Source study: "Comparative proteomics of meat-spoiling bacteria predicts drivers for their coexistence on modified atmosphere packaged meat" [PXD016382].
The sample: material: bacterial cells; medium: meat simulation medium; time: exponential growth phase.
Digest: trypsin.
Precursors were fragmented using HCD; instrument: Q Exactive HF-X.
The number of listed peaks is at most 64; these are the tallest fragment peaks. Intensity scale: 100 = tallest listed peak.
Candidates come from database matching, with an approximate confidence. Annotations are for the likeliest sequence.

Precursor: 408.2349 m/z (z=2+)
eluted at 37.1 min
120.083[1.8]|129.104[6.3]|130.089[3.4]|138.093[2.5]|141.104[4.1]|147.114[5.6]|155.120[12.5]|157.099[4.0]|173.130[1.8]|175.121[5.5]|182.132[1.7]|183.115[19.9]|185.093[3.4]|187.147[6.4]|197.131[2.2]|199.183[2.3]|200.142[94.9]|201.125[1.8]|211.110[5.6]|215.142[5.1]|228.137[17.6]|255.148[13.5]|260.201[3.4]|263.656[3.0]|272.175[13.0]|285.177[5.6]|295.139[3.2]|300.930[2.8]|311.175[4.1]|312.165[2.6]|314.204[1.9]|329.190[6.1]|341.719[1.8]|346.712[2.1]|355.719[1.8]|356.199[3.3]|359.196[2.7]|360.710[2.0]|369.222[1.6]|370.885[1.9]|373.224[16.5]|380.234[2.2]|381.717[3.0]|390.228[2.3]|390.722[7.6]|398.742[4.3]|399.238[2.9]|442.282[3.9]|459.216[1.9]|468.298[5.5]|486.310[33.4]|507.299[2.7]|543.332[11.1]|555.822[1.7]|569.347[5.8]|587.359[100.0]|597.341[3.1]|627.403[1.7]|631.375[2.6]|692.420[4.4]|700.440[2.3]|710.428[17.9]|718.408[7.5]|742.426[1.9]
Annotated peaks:
- 147.114: y_1 +K
- 260.201: y_2 +I
- 631.375: y_5 +LEE
- 718.408: y_6 +S
- 185.093: b_2 +PS
- 129.104: y_1-18
- 130.089: y_1-17
- 157.099: a_2
Match: PSLEEIK (40%) or other (60%)
Measured neutral mass: 814.455 Da